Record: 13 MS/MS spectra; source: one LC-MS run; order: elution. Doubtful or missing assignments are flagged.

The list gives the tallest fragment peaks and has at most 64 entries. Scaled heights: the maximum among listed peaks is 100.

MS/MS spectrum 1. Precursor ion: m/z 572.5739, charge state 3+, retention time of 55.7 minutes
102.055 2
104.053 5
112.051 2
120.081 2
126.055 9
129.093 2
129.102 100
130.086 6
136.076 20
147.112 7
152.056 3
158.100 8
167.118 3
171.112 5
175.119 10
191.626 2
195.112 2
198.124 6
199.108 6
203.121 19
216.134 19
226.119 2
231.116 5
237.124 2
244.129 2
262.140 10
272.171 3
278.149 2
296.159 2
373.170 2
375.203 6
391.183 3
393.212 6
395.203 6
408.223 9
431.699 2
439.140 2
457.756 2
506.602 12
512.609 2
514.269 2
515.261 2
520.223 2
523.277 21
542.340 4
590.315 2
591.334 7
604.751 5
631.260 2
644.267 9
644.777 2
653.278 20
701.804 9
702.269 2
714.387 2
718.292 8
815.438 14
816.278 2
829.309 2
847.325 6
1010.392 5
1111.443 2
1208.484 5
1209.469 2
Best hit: SKPPPTYES[+79.9663]EEEDK
Confidence in the match: 99%
Precursor error: +1.4 ppm
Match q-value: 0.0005
Organism: Homo sapiens
Neutral mass: 1714.700 Da
Assignments:
102.055,immonium E
129.102,y1-H2O
130.086,y1-NH3
136.076,immonium Y
147.112,y1
198.124,b2-H2O
199.108,b2-NH3
216.134,b2
244.129,y2-H2O
262.140,y2
296.159,b3-NH3
373.170,y3-H2O
391.183,y3
393.212,b4-NH3
520.223,y4
604.751,y10-H3PO4^2
631.260,y5-H2O
653.278,y11-H3PO4^2
701.804,y12-H3PO4^2
702.269,y11^2
718.292,y6-H3PO4
816.278,y6
847.325,y7-H3PO4
1010.392,y8-H3PO4
1111.443,y9-H3PO4
1208.484,y10-H3PO4

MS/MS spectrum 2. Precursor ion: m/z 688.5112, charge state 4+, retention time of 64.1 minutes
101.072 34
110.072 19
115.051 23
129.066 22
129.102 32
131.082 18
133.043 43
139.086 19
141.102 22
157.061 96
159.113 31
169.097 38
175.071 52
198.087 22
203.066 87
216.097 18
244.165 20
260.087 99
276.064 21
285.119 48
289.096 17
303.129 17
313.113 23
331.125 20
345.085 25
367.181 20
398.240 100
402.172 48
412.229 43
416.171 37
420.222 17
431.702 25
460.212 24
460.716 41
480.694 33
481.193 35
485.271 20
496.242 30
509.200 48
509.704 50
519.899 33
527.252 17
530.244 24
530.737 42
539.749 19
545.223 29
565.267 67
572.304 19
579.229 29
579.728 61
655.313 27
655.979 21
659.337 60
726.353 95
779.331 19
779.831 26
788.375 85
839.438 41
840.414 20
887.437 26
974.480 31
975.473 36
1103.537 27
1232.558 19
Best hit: SDGAC[+57.0215]DS[+79.9663]PS[+79.9663]SDKENSSQIAQDHQK
Confidence in the match: 20%
Other possibilities: SDGAC[+57.0215]DS[+79.9663]PSS[+79.9663]DKENSSQIAQDHQK, 20%; SDGAC[+57.0215]DS[+79.9663]PSSDKENS[+79.9663]SQIAQDHQK, 20%; SDGAC[+57.0215]DS[+79.9663]PSSDKENSS[+79.9663]QIAQDHQK, 5%; other, 35%
Neutral mass: 2750.016 Da
Assignments under the best match:
101.072,immonium Q
110.072,immonium H
129.102,y1-H2O
133.043,immonium C(cam)
175.071,a2
203.066,b2
260.087,b3
289.096,internal GAC[+57.0215]
303.129,a4
313.113,b4-H2O
331.125,b4
412.229,y3
420.222,y7^2
527.252,y4
655.313,y5
726.353,y6
839.438,y7

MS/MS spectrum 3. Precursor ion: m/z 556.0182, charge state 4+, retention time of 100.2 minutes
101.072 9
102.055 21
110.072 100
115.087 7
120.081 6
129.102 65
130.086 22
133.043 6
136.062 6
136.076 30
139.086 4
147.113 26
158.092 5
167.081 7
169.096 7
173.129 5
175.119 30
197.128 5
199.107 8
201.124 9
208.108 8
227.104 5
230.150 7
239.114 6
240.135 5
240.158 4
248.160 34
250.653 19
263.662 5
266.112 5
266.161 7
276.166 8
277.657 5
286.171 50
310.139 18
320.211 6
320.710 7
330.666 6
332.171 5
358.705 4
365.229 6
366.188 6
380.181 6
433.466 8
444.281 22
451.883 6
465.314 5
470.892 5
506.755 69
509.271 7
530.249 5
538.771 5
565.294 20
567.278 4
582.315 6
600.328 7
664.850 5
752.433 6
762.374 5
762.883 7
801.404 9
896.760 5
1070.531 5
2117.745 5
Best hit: HKVYAC[+57.0215]EVTHQGLSS[+79.9663]PVTK
Confidence in the match: 75%
Other possibilities: HKVYAC[+57.0215]EVTHQGLS[+79.9663]SPVTK, 25%
Neutral mass: 2220.044 Da
Assignments under the best match:
101.072,immonium Q
102.055,immonium E
110.072,immonium H
129.102,y1-H2O
130.086,y1-NH3
133.043,immonium C(cam)
136.076,immonium Y
147.113,y1
230.150,y2-H2O
248.160,y2
266.161,b2
365.229,b3
380.181,b6^2
444.281,y4
451.883,b11^3
470.892,b12^3
600.328,y6-H3PO4
762.374,b13^2
762.883,y14-H3PO4^2

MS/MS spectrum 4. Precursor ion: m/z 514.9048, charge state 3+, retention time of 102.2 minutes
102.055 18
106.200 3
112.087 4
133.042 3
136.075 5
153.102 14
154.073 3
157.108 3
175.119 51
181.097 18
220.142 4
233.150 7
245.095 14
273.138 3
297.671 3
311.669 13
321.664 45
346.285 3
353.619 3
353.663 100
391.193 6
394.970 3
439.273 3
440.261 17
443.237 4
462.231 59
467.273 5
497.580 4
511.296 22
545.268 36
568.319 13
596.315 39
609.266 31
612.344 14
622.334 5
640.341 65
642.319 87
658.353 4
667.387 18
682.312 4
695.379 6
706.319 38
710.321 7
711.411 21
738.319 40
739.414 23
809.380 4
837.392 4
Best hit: RLTS[+79.9663]AEVPM[+15.9949]ATDR
Confidence in the match: 50%
Other possibilities: RLT[+79.9663]SAEVPM[+15.9949]ATDR, 45%
Organism: Homo sapiens
Neutral mass: 1541.693 Da
Assignments under the best match:
102.055,immonium E
112.087,immonium R-NH3
157.108,y1-H2O
175.119,y1
245.095,internal PM[+15.9949]
321.664,y6-CH4SO^2
353.663,y6^2
391.193,y3
440.261,b4-H3PO4
462.231,y4
511.296,b5-H3PO4
545.268,y5-CH4SO
640.341,b6-H3PO4
642.319,y6-CH4SO
706.319,y6
710.321,a6
738.319,b6
739.414,b7-H3PO4
837.392,b7

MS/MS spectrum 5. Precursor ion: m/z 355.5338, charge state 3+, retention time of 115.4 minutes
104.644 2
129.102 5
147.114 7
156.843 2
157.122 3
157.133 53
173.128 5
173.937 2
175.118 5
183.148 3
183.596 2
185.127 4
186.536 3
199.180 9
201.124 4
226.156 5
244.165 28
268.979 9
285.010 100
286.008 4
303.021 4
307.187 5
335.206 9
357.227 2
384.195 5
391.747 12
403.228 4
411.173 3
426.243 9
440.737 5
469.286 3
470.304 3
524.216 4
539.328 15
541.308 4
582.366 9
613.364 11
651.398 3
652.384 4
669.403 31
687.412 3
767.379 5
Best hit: ALLSLRS[+79.9663]PK
Confidence in the match: 95%
Precursor error: +0.4 ppm
Organism: Homo sapiens
Neutral mass: 1063.580 Da
Assignments:
129.102,y1-H2O
147.114,y1
157.133,a2
173.128,internal LS-CO
185.127,b2
201.124,internal LS
226.156,y2-H2O
244.165,y2
335.206,y6-H3PO4^2
357.227,internal SLR
384.195,y6^2
391.747,y7-H3PO4^2
440.737,y7^2
469.286,y4-H3PO4
582.366,y5-H3PO4
669.403,y6-H3PO4
767.379,y6

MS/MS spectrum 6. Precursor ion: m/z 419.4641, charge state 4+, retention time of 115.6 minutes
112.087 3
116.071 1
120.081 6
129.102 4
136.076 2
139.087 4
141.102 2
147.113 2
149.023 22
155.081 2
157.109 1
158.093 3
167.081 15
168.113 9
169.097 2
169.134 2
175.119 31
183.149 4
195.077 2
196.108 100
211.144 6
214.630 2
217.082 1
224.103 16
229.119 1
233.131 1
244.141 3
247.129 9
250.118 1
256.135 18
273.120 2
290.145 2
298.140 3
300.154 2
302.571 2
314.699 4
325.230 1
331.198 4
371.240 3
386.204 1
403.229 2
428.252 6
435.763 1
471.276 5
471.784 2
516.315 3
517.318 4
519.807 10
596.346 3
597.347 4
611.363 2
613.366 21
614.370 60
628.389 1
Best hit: RSES[+79.9663]PPAELPSLRR
Confidence in the match: 85%
Other possibilities: other, 15%
Precursor error: +1.3 ppm
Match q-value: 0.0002
Organism: Homo sapiens
Neutral mass: 1673.827 Da
Assignments:
112.087,immonium R-NH3
157.109,y1-H2O
158.093,y1-NH3
175.119,y1
244.141,b2
314.699,y5^2
371.240,y6^2
435.763,y7^2
471.276,y8^2
519.807,y9^2
611.363,y5-NH3
628.389,y5

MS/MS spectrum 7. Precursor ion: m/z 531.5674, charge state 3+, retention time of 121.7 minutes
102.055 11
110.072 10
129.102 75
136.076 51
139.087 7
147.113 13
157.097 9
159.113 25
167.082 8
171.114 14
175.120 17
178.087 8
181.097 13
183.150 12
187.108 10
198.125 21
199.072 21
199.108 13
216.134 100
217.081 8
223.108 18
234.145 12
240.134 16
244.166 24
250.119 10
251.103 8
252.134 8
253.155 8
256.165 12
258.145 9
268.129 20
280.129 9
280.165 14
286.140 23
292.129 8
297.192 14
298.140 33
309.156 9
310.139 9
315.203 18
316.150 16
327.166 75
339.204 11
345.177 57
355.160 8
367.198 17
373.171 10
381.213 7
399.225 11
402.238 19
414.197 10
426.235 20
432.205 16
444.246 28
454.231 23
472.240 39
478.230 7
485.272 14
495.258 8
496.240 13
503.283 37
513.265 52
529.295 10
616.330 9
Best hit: YSPTSPTY[+79.9663]SPTSPK
Confidence in the match: 35%
Other possibilities: YSPTS[+79.9663]PTYSPTSPK, 25%; YSPTSPT[+79.9663]YSPTSPK, 15%; YSPT[+79.9663]SPTYSPTSPK, 5%; other, 20%
Organism: Homo sapiens
Neutral mass: 1591.680 Da
Assignments under the best match:
129.102,y1-H2O
136.076,immonium Y
147.113,y1
157.097,y3-H2O^2
223.108,a2
244.166,y2
251.103,b2
529.295,y5
616.330,y6

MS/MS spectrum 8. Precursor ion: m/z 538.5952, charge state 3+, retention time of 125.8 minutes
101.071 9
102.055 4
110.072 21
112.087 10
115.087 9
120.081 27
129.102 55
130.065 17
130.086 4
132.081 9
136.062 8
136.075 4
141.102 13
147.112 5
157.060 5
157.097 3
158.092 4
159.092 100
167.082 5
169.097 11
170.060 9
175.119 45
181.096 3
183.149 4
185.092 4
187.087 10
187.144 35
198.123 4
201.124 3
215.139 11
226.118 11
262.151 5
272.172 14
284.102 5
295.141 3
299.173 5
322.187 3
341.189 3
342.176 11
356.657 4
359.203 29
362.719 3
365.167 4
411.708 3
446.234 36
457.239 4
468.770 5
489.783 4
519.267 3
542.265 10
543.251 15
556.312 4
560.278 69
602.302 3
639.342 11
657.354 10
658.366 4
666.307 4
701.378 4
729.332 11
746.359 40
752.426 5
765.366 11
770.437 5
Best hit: LSKSS[+79.9663]ATLWNSPSR
Confidence in the match: 35%
Other possibilities: LSKSSAT[+79.9663]LWNSPSR, 30%; LSKS[+79.9663]SATLWNSPSR, 30%
Organism: Homo sapiens
Neutral mass: 1612.764 Da
Assignments under the best match:
112.087,immonium R-NH3
157.097,internal SP-CO
158.092,y1-NH3
159.092,immonium W
167.082,internal SP-H2O
175.119,y1
185.092,internal SP
187.144,internal TL-CO
201.124,b2
215.139,internal TL
262.151,y2
341.189,y3-H2O
342.176,y3-NH3
359.203,y3
365.167,y6-NH3^2
446.234,y4
542.265,y5-H2O
543.251,y5-NH3
556.312,b6-H3PO4
560.278,y5
657.354,b7-H3PO4
729.332,y6-NH3
746.359,y6
770.437,b8-H3PO4

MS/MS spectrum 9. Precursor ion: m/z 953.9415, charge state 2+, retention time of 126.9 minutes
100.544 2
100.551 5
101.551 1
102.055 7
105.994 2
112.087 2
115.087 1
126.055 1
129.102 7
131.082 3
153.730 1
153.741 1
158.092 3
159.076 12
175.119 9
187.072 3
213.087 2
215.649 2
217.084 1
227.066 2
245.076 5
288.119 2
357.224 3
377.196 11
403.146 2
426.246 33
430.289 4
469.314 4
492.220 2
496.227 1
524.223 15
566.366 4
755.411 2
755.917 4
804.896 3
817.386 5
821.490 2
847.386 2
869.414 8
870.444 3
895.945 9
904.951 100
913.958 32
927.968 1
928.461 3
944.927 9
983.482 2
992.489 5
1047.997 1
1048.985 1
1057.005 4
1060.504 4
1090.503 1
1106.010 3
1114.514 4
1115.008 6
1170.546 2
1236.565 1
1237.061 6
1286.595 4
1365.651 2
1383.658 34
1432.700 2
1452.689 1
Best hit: VTRS[+79.9663]PPETAAPVEDMAR
Confidence in the match: 99%
Precursor error: +1.5 ppm
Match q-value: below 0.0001
Neutral mass: 1905.868 Da
Assignments:
102.055,immonium E
112.087,immonium R-NH3
158.092,y1-NH3
175.119,y1
217.084,internal ED-CO
227.066,internal ED-H2O
245.076,internal ED
357.224,b3
377.196,y3
426.246,b4-H3PO4
492.220,y4
496.227,a4
524.223,b4
804.896,y15-H3PO4^2
817.386,y7
904.951,precursor-H3PO4^2
944.927,precursor-H2O^2
1060.504,y10
1090.503,b10
1365.651,y13-H2O
1383.658,y13
1432.700,b14-H3PO4
1452.689,y14-H3PO4

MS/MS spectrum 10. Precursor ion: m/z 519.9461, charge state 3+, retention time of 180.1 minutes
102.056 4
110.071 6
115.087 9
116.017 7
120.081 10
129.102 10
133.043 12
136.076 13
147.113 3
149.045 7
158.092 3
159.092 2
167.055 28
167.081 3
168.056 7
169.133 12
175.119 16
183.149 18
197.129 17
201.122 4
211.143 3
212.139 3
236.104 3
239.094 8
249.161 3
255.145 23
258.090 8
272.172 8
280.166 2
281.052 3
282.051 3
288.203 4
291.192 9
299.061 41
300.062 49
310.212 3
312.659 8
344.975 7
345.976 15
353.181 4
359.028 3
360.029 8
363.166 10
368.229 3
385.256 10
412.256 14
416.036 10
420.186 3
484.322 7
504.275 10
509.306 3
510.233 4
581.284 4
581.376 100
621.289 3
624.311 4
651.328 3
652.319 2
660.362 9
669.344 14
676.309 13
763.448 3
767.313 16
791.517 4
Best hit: KTS[+79.9663]LPC[+57.0215]PLPVLPR
Confidence in the match: 55%
Other possibilities: KT[+79.9663]SLPC[+57.0215]PLPVLPR, 45%
Organism: Homo sapiens
Neutral mass: 1556.816 Da
Assignments under the best match:
133.043,immonium C(cam)
158.092,y1-NH3
175.119,y1
212.139,b2-H2O
255.145,y2-NH3
272.172,y2
291.192,y5^2
310.212,internal LPV
368.229,y3-NH3
385.256,y3
412.256,b4-H3PO4
484.322,y4
509.306,b5-H3PO4
510.233,b4
581.376,y5
669.344,b6-H3PO4
767.313,b6
791.517,y7

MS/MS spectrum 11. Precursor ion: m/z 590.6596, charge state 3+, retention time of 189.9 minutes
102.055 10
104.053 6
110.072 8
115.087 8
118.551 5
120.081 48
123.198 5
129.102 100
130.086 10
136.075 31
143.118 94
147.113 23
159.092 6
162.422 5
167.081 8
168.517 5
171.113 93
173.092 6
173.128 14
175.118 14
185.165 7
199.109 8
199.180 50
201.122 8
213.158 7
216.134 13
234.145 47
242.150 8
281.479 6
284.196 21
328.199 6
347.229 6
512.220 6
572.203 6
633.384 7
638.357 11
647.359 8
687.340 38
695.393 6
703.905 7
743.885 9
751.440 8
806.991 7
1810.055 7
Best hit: AVLIASTRS[+79.9663]PISFLSK
Confidence in the match: 45%
Other possibilities: AVLIASTRSPIS[+79.9663]FLSK, 30%; AVLIAS[+79.9663]TRSPISFLSK, 10%; other, 15%
Organism: Homo sapiens
Neutral mass: 1768.957 Da
Assignments under the best match:
120.081,immonium F
129.102,y1-H2O
130.086,y1-NH3
143.118,a2
147.113,y1
171.113,b2
173.128,internal IS-CO
185.165,internal VL-CO
201.122,internal IS
213.158,internal VL
216.134,y2-H2O
234.145,y2
284.196,b3
347.229,y3
638.357,y12-H3PO4^2
687.340,y12^2
743.885,y13^2
751.440,y14-H3PO4^2

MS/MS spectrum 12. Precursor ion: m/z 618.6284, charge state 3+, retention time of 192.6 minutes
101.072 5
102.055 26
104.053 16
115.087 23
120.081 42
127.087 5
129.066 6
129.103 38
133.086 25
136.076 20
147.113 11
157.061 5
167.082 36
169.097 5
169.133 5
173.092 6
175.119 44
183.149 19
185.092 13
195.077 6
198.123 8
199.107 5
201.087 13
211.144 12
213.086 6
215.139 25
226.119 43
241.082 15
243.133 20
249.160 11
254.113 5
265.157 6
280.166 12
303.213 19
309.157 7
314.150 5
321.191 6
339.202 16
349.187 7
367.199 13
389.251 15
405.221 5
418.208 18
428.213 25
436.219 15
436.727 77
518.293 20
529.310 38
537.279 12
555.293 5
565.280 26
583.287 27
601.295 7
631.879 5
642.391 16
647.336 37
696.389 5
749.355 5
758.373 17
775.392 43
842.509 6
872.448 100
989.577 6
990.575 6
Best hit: SS[+79.9663]PLSFPSVPQEETLR
Confidence in the match: 65%
Other possibilities: S[+79.9663]SPLSFPSVPQEETLR, 15%; SSPLS[+79.9663]FPSVPQEETLR, 10%; SSPLSFPS[+79.9663]VPQEETLR, 5%
Organism: Homo sapiens
Neutral mass: 1852.863 Da
Assignments under the best match:
101.072,immonium Q
102.055,immonium E
120.081,immonium F
157.061,b2-H3PO4
175.119,y1
254.113,b3-H3PO4
367.199,b4-H3PO4
389.251,y3
428.213,y7-NH3^2
436.727,y7^2
518.293,y4
601.295,b6-H3PO4
647.336,y5
758.373,y6-NH3
775.392,y6
872.448,y7

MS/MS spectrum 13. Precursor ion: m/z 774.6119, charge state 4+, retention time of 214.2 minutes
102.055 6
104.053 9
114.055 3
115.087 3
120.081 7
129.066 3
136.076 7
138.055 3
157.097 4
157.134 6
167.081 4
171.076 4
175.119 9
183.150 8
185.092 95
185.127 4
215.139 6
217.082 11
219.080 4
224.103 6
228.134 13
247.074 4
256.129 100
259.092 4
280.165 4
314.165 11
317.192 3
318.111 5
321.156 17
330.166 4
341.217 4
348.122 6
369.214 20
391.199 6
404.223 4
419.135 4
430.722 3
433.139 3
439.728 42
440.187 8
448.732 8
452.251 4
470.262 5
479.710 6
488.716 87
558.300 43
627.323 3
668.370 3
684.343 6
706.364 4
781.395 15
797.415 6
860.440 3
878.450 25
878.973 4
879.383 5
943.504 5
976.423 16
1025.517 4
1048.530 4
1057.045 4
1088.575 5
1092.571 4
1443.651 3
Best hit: [+42.0106]-AAAITDMADLEELSRLS[+79.9663]PLPPGS[+79.9663]PGSAAR
Confidence in the match: 85%
Other possibilities: [+42.0106]-AAAITDMADLEELS[+79.9663]RLSPLPPGS[+79.9663]PGSAAR, 15%
Precursor error: +3.3 ppm
Organism: Homo sapiens
Neutral mass: 3094.418 Da
Assignments under the best match:
102.055,immonium E
104.053,immonium M
114.055,b1
157.097,a2
157.134,internal AI-CO
167.081,b2-H2O
175.119,y1
185.092,b2
185.127,internal AI
215.139,internal IT
217.082,internal TD
219.080,internal DM-CO
228.134,a3
247.074,internal DM
256.129,b3
259.092,internal EE
314.165,y7-H3PO4^2
317.192,y3
318.111,internal DMA
330.166,internal ITD
341.217,a4
348.122,internal TDM
369.214,b4
391.199,y9-H3PO4^2
404.223,y4
419.135,internal PPGS[+79.9663]
433.139,internal DMAD
439.728,y10-H3PO4^2
440.187,y9^2
452.251,b5-H2O
470.262,b5
479.710,y10-H2O^2
488.716,y10^2
558.300,y6
627.323,y7-H3PO4
684.343,y8-H3PO4
781.395,y9-H3PO4
878.450,y10-H3PO4
879.383,y9
976.423,y10
1048.530,y20-H3PO4^2
1088.575,y12-H3PO4

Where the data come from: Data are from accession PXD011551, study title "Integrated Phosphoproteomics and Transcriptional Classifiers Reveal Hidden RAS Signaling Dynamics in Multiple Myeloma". This one is from Homo sapiens. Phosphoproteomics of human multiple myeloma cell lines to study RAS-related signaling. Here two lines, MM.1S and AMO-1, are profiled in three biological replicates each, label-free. Sample conditions: health: multiple myeloma; strain: AMO-1; extract: phosphopeptide enrichment (Fe3+-IMAC). Proteins were digested with trypsin. Instrument: Q Exactive Plus (fragmentation by HCD).